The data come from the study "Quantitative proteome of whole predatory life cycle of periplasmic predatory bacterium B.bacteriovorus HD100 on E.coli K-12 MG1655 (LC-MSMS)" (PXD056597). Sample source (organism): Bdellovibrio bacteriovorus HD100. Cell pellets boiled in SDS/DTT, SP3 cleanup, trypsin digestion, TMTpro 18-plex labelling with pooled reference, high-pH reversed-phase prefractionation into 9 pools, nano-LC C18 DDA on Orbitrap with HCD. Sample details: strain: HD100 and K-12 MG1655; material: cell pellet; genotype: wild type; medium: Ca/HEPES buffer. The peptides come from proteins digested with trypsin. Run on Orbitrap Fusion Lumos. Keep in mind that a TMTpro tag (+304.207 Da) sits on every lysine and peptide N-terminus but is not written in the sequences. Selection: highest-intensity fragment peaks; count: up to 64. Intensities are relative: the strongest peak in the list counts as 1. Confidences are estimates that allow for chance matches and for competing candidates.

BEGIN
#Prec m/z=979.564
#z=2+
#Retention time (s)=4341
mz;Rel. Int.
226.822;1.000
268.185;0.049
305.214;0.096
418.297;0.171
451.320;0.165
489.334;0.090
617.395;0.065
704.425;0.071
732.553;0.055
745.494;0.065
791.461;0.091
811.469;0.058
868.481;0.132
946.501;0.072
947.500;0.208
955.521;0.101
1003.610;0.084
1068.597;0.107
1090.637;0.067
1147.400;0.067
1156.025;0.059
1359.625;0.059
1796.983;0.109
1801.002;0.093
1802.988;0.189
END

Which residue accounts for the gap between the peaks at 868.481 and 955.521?
Measured gap 87.040 versus residue mass 87.032: a match to serine (S).

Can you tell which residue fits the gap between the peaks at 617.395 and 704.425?
The gap comes to 87.030. The residue that fits is serine (S), residue mass 87.032.

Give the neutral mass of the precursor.
M = (m/z − 1.00728) × 2 = 1957.113 Da.

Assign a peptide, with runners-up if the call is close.
#1 LAQSSVLSGSSWK, 99%

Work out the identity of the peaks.
305.214 = intact tag; 418.297 = b1; 451.320 = y1; 489.334 = b2; 617.395 = b3; 704.425 = b4; 791.461 = b5; 811.469 = y4; 868.481 = y5; 955.521 = y6; 1003.610 = b7; 1068.597 = y7; 1090.637 = b8